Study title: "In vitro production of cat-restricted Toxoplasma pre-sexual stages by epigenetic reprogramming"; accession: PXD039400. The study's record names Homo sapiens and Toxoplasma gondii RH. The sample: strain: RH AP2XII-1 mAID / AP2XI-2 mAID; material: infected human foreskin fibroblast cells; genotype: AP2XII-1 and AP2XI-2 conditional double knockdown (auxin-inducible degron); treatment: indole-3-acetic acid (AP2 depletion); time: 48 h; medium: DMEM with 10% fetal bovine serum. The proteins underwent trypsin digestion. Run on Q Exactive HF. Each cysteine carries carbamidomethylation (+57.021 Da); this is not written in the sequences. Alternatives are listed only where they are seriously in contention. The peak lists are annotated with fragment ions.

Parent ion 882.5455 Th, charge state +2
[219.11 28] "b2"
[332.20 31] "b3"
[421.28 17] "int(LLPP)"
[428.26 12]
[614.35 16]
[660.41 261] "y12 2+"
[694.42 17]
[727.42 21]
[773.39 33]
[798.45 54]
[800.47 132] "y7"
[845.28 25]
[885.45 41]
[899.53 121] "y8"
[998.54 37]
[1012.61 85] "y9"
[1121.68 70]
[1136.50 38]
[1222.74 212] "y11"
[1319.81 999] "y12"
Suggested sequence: FALLPPLLVSSPLQLR, 90%
From protein: Non-specific serine/threonine protein kinase (BN1205_015350, B9Q562); Neutral mass: 1763.076 Da; Order not shown by the fragments: F1-A2, P6-L7, S10-R16